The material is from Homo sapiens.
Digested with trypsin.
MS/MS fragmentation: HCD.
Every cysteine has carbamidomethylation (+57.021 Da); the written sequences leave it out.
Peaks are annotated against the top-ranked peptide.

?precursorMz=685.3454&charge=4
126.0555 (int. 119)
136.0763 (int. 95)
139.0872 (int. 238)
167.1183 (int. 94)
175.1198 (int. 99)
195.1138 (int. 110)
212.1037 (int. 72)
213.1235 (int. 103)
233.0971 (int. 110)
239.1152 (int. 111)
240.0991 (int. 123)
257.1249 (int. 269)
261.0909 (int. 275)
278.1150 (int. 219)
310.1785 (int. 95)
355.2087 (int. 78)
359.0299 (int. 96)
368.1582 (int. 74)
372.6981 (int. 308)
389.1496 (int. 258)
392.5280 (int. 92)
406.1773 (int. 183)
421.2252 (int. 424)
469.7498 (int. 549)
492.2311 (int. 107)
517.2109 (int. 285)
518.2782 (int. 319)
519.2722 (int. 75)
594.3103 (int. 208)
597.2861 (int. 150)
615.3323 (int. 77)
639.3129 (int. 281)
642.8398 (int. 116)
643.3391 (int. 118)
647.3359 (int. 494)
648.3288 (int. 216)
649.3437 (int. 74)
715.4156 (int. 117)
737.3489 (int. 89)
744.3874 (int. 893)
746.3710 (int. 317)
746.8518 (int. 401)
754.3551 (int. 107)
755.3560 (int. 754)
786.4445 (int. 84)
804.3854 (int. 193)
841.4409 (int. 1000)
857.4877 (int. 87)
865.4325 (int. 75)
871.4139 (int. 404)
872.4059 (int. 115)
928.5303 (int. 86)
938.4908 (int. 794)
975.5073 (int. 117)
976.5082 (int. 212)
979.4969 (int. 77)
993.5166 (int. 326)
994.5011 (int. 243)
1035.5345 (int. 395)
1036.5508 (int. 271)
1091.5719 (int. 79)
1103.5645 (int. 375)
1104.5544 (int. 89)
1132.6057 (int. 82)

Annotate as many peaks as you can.
* 175.1198 = y1 +R
* 647.3359 = y5
* 744.3874 = y6 +P
* 372.6981 = y6++
* 841.4409 = y7 +P
* 421.2252 = y7++
* 938.4908 = y8 +P
* 469.7498 = y8++
* 1035.5345 = y9 +P
* 518.2782 = y9++
* 1132.6057 = y10 +P
* 615.3323 = y11++ +P
* 261.0909 = b2 +ME
* 389.1496 = b3 +Q
* 517.2109 = b4 +Q
* 871.4139 = b7 +PTR
* 597.2861 = b10++ +PPQ
* 755.3560 = b13++ +TSQ
* 746.8518 = b13-NH3++
* 233.0971 = a2
* 167.1183 = internal PP-CO
* 195.1138 = internal PP
* 257.1249 = internal QQ
* 355.2087 = internal PTR
* 639.3129 = internal PPQTSQ

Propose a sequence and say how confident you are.
MEQQPTRPPQTSQPPPPPPPMPFR
P(correct): 0.99

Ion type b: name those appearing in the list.
b2, b3, b4, b7, b10 and b13.

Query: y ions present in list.
y1, y5, y6, y7, y8, y9, y10 and y11.

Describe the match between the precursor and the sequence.
The calculated value is m/z 685.3440, and the resulting error is +2.1 ppm.